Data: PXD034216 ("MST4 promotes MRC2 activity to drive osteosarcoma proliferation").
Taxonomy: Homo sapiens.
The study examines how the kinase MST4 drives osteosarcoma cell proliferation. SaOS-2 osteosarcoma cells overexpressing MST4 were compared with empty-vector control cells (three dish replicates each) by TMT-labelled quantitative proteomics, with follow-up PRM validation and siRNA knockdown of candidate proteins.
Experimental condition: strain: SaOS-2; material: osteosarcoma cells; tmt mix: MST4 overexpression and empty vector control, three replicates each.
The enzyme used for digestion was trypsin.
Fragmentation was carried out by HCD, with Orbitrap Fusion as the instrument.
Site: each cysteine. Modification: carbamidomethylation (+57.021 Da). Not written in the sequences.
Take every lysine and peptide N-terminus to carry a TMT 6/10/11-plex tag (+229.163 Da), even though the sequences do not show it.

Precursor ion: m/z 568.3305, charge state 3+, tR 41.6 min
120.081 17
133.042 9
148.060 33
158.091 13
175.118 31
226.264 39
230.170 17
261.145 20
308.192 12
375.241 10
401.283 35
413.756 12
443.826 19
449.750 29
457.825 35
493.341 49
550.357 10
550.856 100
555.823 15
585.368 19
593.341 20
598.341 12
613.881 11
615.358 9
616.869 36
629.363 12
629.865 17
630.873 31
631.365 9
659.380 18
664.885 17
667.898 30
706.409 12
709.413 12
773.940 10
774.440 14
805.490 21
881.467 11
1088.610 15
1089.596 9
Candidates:
#1 TQRPADVIFATVR (near certain)
Molecular formula: C73[13C]4H128N21[15N]O21 | Matched intensity: 33% | Backbone bonds with an ion: 6 of 12 | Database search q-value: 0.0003 | Protein: DNA replication licensing factor MCM7 (MCM7, P33993) | Protein's organism: Homo sapiens | Observed mass: 1701.970 Da | Order not shown by the fragments: T1-R3, P4-D6, V7-I8, T11-V12
Annotation:
- 120.081: Imm-F
- 158.091: y1-NH3
- 175.118: y1
- 230.170: tag ion
- 308.192: b3++
- 375.241: y3
- 449.750: b6++
- 555.823: b8++
- 593.341: y5
- 598.341: b3-NH3
- 629.363: b9++
- 629.865: b9++ iso1
- 664.885: b10++
- 706.409: b11-H2O++
- 805.490: y7
- 881.467: b6-NH3
- 1088.610: y10